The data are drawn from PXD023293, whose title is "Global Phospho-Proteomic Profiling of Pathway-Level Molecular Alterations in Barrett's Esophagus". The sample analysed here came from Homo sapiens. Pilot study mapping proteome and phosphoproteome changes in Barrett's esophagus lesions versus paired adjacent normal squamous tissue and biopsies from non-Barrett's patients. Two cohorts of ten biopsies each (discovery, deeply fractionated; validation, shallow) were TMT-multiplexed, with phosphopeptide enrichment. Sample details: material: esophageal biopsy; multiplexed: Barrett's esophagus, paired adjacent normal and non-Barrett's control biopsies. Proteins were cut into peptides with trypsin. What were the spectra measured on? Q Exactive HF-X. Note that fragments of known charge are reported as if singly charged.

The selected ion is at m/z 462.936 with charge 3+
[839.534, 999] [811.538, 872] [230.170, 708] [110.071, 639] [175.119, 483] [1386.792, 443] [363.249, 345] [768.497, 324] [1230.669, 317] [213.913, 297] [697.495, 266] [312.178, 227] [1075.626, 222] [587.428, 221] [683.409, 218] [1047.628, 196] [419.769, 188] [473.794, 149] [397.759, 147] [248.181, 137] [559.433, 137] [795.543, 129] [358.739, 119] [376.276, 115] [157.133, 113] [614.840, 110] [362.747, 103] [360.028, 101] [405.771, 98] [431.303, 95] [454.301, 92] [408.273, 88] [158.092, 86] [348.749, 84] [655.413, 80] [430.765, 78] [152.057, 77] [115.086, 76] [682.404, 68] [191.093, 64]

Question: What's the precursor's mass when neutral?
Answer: 1385.786 Da; that is (m/z − 1.00728) times 3.

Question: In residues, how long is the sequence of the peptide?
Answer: The peptide is 7 residues long.

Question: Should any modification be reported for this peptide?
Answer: Yes. What should be reported: a TMT 6/10/11-plex tag on the N-terminus and a TMT 6/10/11-plex tag on K1.

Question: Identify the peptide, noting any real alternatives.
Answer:
#1 (+229.16)-K(+229.16)EVMEHR [very high, 99%]

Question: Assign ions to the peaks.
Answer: 175.119 -> y1 +R | 312.178 -> y2 +H | 587.428 -> b1 +(+229.16)-K(+229.16) | 358.739 -> b2 2+ +E | 408.273 -> b3 2+ +V | 473.794 -> b4 2+ +M | 1075.626 -> b5 +E | 158.092 -> y1-NH3 | 559.433 -> a1 | 1047.628 -> a5 | 1386.792 -> parent | 110.071 -> immonium H | 230.170 -> intact tag